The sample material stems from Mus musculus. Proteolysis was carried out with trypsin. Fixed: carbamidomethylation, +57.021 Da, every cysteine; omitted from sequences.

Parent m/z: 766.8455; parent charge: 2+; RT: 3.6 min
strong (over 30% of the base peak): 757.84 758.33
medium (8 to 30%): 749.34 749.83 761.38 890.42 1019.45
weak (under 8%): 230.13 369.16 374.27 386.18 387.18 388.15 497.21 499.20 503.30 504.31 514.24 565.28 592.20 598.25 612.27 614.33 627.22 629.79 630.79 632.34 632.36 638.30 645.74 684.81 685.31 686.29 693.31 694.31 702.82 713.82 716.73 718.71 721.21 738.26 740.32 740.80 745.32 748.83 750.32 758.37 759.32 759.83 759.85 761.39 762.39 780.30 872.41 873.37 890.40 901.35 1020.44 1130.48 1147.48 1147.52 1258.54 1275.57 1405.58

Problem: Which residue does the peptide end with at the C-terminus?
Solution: Lysine, written K.

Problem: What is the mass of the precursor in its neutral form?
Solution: First m/z − 1.00728, then × 2: 1531.676 Da.

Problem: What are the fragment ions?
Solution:
503.30,y4
632.34,y5
761.38,y6
890.42,y7
1019.45,y8
1147.52,y9
1275.57,y10
638.30,y10(2+)
702.82,y11(2+)
901.35,b7
614.33,y5-18
872.41,y7-18
1130.48,y9-17
1258.54,y10-17
629.79,y10-17(2+)
694.31,y11-17(2+)
757.84,p-18(2+)
758.33,p-17(2+)

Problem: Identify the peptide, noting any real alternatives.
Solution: QEQQEEEEEARK
Match confidence: 0.99

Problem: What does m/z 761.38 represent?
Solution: You are looking at y6 at m/z 761.38, which corresponds to the last 6 residues (EEEARK), charge 1+.

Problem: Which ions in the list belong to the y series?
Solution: y4, y5, y6, y7, y8, y9, y10 and y11.